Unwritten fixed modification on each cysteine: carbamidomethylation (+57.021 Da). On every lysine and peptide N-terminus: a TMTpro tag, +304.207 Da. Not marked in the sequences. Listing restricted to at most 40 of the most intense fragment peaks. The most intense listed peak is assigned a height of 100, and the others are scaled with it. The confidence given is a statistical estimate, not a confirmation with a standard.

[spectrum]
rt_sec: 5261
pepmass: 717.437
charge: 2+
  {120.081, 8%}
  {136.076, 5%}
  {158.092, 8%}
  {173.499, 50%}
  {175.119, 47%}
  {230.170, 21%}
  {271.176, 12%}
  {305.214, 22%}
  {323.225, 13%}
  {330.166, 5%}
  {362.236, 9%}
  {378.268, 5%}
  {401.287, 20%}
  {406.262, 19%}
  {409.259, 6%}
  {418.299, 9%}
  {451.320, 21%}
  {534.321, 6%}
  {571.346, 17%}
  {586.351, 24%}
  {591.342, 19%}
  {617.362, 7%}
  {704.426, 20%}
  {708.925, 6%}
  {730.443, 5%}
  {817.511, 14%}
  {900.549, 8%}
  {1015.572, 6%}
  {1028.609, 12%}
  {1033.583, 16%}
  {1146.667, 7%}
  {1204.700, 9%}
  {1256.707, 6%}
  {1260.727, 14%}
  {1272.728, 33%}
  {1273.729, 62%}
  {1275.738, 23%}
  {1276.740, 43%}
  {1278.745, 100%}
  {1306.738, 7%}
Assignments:
- y1 +R, 175.119
- y3 +IL, 401.287
- y5 +SE, 617.362
- y6 +L, 730.443
- y8 +GL, 900.549
- y9 +Q, 1028.609
- b1 +T, 406.262
- b2 +Q, 534.321
- b3 +G, 591.342
- b4 +L, 704.426
- b5 +L, 817.511
- b7 +SE, 1033.583
- b8 +I, 1146.667
- y1-NH3, 158.092
- y2-NH3, 271.176
- b7-H2O, 1015.572
- a1, 378.268
- precursor-NH3++, 708.925
- int(LSE), 330.166
- tag ion, 305.214
Best candidate: TQGLLSEILR
How sure: 99%
Chemical formula: C57[13C]7H113N15[15N]2O19
Intensity explained: 36%
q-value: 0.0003
Order not shown by the fragments: S6-E7

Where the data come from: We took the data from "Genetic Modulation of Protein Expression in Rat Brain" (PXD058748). The sample was prepared from Rattus norvegicus. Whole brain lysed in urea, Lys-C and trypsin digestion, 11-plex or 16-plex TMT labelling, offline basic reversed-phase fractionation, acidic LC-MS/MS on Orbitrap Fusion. The sample: material: whole brain. Protease for the digest: trypsin. Data were collected with HCD fragmentation on Orbitrap Fusion.